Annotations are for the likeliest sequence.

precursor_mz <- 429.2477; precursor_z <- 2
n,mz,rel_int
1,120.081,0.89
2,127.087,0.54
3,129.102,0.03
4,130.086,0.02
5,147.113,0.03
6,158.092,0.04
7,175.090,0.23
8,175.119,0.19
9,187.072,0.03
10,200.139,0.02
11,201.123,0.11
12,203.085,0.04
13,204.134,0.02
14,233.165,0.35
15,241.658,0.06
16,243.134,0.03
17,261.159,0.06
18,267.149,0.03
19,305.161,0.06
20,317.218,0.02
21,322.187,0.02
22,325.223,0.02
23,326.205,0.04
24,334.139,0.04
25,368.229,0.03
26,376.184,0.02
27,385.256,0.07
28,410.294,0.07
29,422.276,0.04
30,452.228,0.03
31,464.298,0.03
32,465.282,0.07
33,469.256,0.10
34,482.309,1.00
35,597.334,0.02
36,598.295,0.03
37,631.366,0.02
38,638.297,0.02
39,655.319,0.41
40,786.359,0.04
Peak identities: y1 = 175.119, y3 = 385.256, y4 = 482.309, y4²⁺ = 241.658, y5 = 597.334, b2 = 261.159, b3 = 376.184, y1-NH3 = 158.092, y3-NH3 = 368.229, y4-H2O = 464.298, y4-NH3 = 465.282, a2 = 233.165, imm(F) = 120.081
Call: FLDPPLR, probability 75% / FIDPPLR, probability 5%
Measured neutral mass: 856.481 Da

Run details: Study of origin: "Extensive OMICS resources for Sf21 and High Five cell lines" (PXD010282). Species in the dataset: Spodoptera frugiperda and Trichoplusia ni. The peptides come from proteins digested with trypsin. The peak lists were processed by MaxQuant, which moves fragments of known charge to their 1+ m/z.